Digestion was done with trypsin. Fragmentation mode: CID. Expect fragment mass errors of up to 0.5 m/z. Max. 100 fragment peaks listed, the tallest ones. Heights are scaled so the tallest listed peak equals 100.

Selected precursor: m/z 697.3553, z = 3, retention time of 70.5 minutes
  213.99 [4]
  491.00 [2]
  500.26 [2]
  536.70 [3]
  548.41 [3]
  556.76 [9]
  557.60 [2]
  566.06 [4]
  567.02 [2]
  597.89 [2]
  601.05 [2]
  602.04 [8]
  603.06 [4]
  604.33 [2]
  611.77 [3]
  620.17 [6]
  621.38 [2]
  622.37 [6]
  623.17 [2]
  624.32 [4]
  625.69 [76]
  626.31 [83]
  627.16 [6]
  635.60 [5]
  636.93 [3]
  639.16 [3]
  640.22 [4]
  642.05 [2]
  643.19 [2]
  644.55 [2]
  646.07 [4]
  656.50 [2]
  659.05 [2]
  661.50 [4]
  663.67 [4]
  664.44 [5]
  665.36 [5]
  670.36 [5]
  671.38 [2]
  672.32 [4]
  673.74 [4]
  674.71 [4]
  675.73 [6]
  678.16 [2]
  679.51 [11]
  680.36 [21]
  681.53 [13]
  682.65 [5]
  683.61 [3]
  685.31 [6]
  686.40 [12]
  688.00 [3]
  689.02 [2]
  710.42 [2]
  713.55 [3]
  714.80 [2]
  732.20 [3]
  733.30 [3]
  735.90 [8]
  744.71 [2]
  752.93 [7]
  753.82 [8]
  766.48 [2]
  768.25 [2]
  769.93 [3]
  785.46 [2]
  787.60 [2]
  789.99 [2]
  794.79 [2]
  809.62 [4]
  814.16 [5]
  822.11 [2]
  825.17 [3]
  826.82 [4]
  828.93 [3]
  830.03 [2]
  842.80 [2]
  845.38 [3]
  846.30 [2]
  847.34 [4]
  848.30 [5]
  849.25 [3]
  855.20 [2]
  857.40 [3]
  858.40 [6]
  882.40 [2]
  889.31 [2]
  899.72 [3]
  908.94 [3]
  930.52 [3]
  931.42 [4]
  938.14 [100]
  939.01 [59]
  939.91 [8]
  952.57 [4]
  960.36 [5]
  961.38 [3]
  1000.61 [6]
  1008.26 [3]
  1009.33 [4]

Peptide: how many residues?
19 amino acid residues.

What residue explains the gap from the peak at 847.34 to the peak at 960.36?
A residue mass of 113.08, that of leucine or isoleucine (L/I), matches the observed gap of 113.02.

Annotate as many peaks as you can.
620.17	y5
733.30	y6 +I
847.34	y7 +N
960.36	y8 +L
213.99	b2 +VN
679.51	b13^2
735.90	b14^2 +I
556.76	b11-H2O^2
961.38	y8 13C

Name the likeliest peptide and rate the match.
VNVENTATSTILNINECVR
Confidence: 0.99

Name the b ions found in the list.
b2, b13 and b14.

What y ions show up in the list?
y5, y6, y7 and y8.

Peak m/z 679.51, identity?
Ion b13^2 is the peak at m/z 679.51: the first 13 residues (VNVENTATSTILN), charge 2+.